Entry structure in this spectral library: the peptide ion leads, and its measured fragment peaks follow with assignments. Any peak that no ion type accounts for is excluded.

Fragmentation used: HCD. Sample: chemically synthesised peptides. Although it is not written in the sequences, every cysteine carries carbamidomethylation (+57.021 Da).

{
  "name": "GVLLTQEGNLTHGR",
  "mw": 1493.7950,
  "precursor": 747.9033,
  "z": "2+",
  "mz": [1338.706, 1263.668, 1225.627, 1126.606, 1112.542, 1095.515, 1094.528, 1025.557, 1011.495, 994.469, 883.436, 798.434, 754.394, 741.413, 738.898, 723.402, 697.372, 669.858, 661.346, 660.853, 613.316, 612.368, 604.805, 604.310, 594.358, 583.331, 556.775, 506.251, 484.312, 470.246, 466.302, 456.317, 383.264, 369.198, 355.269, 270.180, 232.140, 175.119, 157.097, 129.102],
  "y": [5, 11, 25, 5, 100, 5, 4, 8, 55, 8, 51, 4, 57, 12, 62, 6, 11, 73, 6, 12, 60, 7, 5, 5, 10, 9, 41, 5, 19, 26, 6, 8, 21, 25, 10, 83, 27, 5, 5, 35],
  "label": ["y12", "b12", "y11", "b11", "y10", "y10-NH3", "y10-H2O", "b10", "y9", "y9-NH3", "y8", "b8", "y7", "b7", "parent-H2O(2+)", "b7-H2O", "y6", "y12(2+)", "y12-NH3(2+)", "b13(2+)", "y11(2+)", "b6", "y11-NH3(2+)", "y11-H2O(2+)", "b6-H2O", "y5", "y10(2+)", "y9(2+)", "b5", "y4", "b5-H2O", "a5", "b4", "y3", "a4", "b3", "y2", "y1", "b2", "a2"]
}
Probability correct: 0.99

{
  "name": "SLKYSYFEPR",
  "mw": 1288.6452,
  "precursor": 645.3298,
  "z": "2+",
  "mz": [1089.536, 961.442, 943.435, 798.378, 781.358, 780.370, 711.345, 548.282, 545.271, 536.762, 527.212, 492.281, 474.273, 440.184, 414.165, 401.215, 398.171, 396.156, 384.189, 329.218, 311.208, 311.140, 292.165, 283.145, 277.119, 272.172, 264.170, 255.145, 254.161, 251.103, 242.186, 223.108, 201.123, 175.119, 173.128, 158.093, 136.076, 120.081, 112.087],
  "y": [21, 96, 5, 79, 2, 3, 19, 12, 6, 2, 2, 14, 6, 2, 3, 4, 4, 5, 2, 2, 3, 2, 4, 2, 4, 100, 3, 30, 3, 6, 6, 2, 6, 13, 58, 3, 10, 3, 2],
  "label": ["y8", "y7", "y7-H2O", "y6", "y6-NH3", "y6-H2O", "y5", "y4", "y8(2+)", "y8-NH3(2+)", "internal SYFE", "b4", "b4-H2O", "internal YFE", "internal YSY", "y3", "internal SYF", "internal YSY-H2O", "y3-NH3", "b3", "b3-H2O", "internal YF", "internal KY", "internal YF-CO", "internal FE", "y2", "internal KY-CO", "y2-NH3", "y2-H2O", "internal YS", "internal LK", "internal YS-CO", "b2", "y1", "a2", "y1-NH3", "immonium Y", "immonium F", "immonium R-NH3"]
}
Probability correct: 0.99

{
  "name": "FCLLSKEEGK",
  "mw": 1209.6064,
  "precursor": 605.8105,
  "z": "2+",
  "mz": [1063.552, 903.514, 885.507, 790.430, 772.422, 677.346, 659.335, 596.810, 590.314, 572.305, 532.280, 523.768, 523.273, 474.221, 462.219, 458.260, 452.257, 444.208, 421.191, 387.206, 345.175, 333.177, 329.217, 327.166, 315.166, 314.207, 308.106, 280.111, 274.122, 246.127, 227.175, 216.134, 204.134, 199.181, 198.123, 186.123, 147.113, 133.043, 130.086, 129.102, 120.081],
  "y": [8, 45, 6, 52, 8, 61, 9, 5, 19, 3, 15, 3, 5, 10, 24, 8, 4, 18, 20, 9, 6, 16, 4, 6, 14, 3, 79, 21, 15, 35, 3, 21, 27, 5, 3, 6, 11, 7, 8, 35, 100],
  "label": ["y9", "y8", "y8-H2O", "y7", "y7-H2O", "y6", "y6-H2O", "parent-H2O(2+)", "y5", "y5-H2O", "y9(2+)", "y9-NH3(2+)", "y9-H2O(2+)", "internal SKEE", "y4", "internal LSKE", "y8(2+)", "y4-H2O", "b3", "y7-NH3(2+)", "internal SKE", "y3", "internal LSK", "internal SKE-H2O", "y3-H2O", "internal LLS", "b2", "a2", "internal CL", "internal CL-CO", "internal LL", "internal SK", "y2", "internal LL-CO", "internal SK-H2O", "y2-H2O", "y1", "immonium C(cam)", "y1-NH3", "y1-H2O", "immonium F"]
}
Probability correct: 0.99

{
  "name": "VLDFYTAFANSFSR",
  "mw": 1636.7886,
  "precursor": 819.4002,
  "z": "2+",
  "mz": [1425.639, 1407.635, 1310.616, 1163.545, 1145.528, 1000.482, 957.469, 899.435, 882.412, 828.398, 811.374, 810.395, 792.390, 760.856, 739.361, 721.353, 704.317, 681.330, 655.810, 646.803, 638.317, 539.249, 527.212, 496.250, 475.255, 447.259, 426.163, 412.183, 409.218, 376.186, 328.186, 311.138, 283.143, 263.101, 262.151, 235.107, 213.159, 185.164, 175.118, 136.075, 120.080],
  "y": [46, 3, 19, 62, 4, 100, 3, 59, 2, 64, 3, 23, 6, 2, 6, 6, 5, 37, 2, 5, 11, 5, 3, 9, 13, 20, 5, 3, 4, 6, 47, 3, 3, 3, 7, 4, 24, 31, 3, 3, 3],
  "label": ["y12", "y12-H2O", "y11", "y10", "y10-H2O", "y9", "b8", "y8", "y8-NH3", "y7", "y7-NH3", "b7", "b7-H2O", "y13-H2O(2+)", "b6", "b6-H2O", "y12-H2O(2+)", "y6", "y11(2+)", "y11-H2O(2+)", "b5", "internal LDFY", "internal DFYT", "y4", "b4", "a4", "internal DFY", "internal FYT", "y3", "internal LDF", "b3", "internal FY", "internal FY-CO", "internal DF", "y2", "internal SF", "b2", "a2", "y1", "immonium Y", "immonium F"]
}
Probability correct: 0.99

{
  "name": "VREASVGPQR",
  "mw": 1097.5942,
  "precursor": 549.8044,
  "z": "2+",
  "mz": [982.505, 924.491, 896.490, 843.432, 825.423, 714.388, 699.378, 671.385, 643.352, 642.358, 624.348, 614.360, 556.322, 543.287, 541.296, 540.799, 526.264, 500.269, 491.757, 457.252, 456.255, 440.225, 439.230, 400.230, 385.220, 383.203, 368.193, 357.224, 286.151, 283.139, 256.177, 239.150, 226.120, 175.119, 158.092, 155.081, 112.087],
  "y": [31, 38, 35, 100, 15, 56, 95, 11, 52, 39, 5, 31, 24, 23, 38, 34, 6, 21, 32, 51, 5, 24, 6, 11, 12, 16, 18, 8, 5, 7, 20, 66, 13, 74, 12, 6, 16],
  "label": ["y9-NH3", "b9", "a9", "y8", "y8-H2O", "y7", "b7", "a7", "y6", "b6", "b6-H2O", "a6", "y5", "b5", "parent-NH3(2+)", "parent-H2O(2+)", "b5-NH3", "y9(2+)", "y9-NH3(2+)", "y4", "b4", "y4-NH3", "b4-NH3", "y3", "b3", "y3-NH3", "b3-NH3", "a3", "y2-NH3", "internal GPQ", "b2", "b2-NH3", "internal PQ", "y1", "y1-NH3", "internal GP", "immonium R-NH3"]
}
Probability correct: 0.99